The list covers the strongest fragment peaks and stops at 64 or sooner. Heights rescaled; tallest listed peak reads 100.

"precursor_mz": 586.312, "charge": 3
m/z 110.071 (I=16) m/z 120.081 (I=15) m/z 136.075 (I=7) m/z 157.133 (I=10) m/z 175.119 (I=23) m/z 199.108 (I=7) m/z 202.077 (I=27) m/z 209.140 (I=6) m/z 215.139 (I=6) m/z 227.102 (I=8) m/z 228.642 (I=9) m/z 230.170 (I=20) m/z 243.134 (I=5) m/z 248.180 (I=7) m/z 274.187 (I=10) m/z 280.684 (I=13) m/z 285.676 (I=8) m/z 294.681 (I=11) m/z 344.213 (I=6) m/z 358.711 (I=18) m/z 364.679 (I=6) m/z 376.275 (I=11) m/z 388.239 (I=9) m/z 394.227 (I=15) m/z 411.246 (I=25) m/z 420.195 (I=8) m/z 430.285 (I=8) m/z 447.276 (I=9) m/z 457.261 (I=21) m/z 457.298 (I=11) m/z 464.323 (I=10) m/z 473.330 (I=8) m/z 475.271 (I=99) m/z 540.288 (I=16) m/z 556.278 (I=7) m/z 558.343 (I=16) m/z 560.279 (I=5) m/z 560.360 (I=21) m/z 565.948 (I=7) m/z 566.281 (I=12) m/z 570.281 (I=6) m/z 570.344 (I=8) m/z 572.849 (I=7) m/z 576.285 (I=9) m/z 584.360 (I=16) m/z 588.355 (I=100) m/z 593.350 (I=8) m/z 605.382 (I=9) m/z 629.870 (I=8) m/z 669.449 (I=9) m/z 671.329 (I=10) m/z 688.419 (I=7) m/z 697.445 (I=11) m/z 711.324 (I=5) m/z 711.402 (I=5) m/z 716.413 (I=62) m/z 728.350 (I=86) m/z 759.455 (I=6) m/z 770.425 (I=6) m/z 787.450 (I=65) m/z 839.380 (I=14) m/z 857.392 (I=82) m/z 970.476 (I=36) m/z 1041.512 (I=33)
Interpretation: (+229.16)-ASSIQALEGMEHVR [99%]
Monoisotopic mass: 1755.9141 Da; Matched intensity: 71%; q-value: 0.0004; Residues whose order the peaks leave open: A1-S2
What each peak is: 110.07 -> immonium H; 175.12 -> y1; 215.14 -> int LE-CO; 230.17 -> cleaved tag; 243.13 -> int LE; 274.19 -> y2; 364.68 -> y6^2; 388.24 -> b2; 411.25 -> y3; 420.20 -> y7-H2O^2; 447.28 -> a3; 457.26 -> b3-H2O; 475.27 -> b3; 540.29 -> y4; 560.36 -> a4; 570.34 -> b4-H2O; 576.29 -> y10-H2O^2; 588.36 -> b4; 671.33 -> y5; 688.42 -> a5; 711.32 -> y6-NH3; 716.41 -> b5; 728.35 -> y6; 759.46 -> a6; 770.43 -> b6-NH3; 787.45 -> b6; 839.38 -> y7-H2O; 857.39 -> y7; 970.48 -> y8; 1041.51 -> y9

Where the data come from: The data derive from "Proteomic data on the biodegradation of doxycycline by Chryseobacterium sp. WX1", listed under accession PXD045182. Sample from Chryseobacterium sp. P567. Recorded for this sample: strain: WX1; material: cells; time: 24 h; medium: doxycycline degradation medium. enzyme=trypsin. These are HCD spectra acquired on Orbitrap Exploris 480.